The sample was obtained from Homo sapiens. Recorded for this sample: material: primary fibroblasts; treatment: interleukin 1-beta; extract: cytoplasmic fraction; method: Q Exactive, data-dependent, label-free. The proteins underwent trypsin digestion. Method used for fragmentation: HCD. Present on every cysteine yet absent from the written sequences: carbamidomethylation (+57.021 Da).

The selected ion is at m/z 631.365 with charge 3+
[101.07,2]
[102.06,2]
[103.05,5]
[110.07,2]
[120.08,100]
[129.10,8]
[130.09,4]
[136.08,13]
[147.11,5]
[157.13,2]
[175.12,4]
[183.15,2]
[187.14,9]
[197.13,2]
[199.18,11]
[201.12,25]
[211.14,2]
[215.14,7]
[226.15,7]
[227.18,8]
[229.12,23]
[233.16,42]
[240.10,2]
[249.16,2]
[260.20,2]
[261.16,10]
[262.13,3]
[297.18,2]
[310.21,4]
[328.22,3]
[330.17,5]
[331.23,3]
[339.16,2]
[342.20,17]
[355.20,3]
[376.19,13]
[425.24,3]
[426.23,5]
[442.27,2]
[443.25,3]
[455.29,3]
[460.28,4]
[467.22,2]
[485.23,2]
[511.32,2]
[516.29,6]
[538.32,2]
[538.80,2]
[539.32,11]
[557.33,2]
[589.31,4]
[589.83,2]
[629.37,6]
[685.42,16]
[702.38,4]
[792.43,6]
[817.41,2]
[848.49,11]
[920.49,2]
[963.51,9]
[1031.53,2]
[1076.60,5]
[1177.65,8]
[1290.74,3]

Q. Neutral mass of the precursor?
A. From (m/z − 1.00728) × 3 we get 1891.073 Da.

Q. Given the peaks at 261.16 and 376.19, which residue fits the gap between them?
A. A difference of 115.03 is observed; it matches aspartate (D), residue mass 115.03.

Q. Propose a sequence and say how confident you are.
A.
- FLDILLTLDYPKEALK (very high, 99%)

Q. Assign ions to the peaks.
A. 102.06 [Imm-E], 120.08 [Imm-F], 129.10 [y1-H2O], 130.09 [y1-NH3], 136.08 [Imm-Y], 147.11 [y1], 187.14 [internal LT-CO], 197.13 [internal LT-H2O], 199.18 [internal IL-CO], 201.12 [internal LD-CO], 215.14 [internal LT], 226.15 [internal PK], 227.18 [internal IL], 229.12 [internal LD], 233.16 [a2], 260.20 [y2], 261.16 [b2], 310.21 [internal LLT-H2O], 328.22 [internal LLT], 330.17 [internal TLD], 331.23 [y3], 342.20 [internal LDI], 355.20 [internal PKE], 376.19 [b3], 426.23 [internal PKEA], 442.27 [y4-H2O], 443.25 [y4-NH3], 455.29 [internal LDIL], 460.28 [y4], 538.80 [y9^2+], 539.32 [internal PKEAL], 685.42 [y6], 848.49 [y7], 963.51 [y8], 1076.60 [y9], 1177.65 [y10], 1290.74 [y11]

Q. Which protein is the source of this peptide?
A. Procollagen-lysine,2-oxoglutarate 5-dioxygenase 2 (PLOD2, O00469), residues 314 to 329.

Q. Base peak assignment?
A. m/z 120.08 is due to Imm-F, that is, the immonium ion of phenylalanine.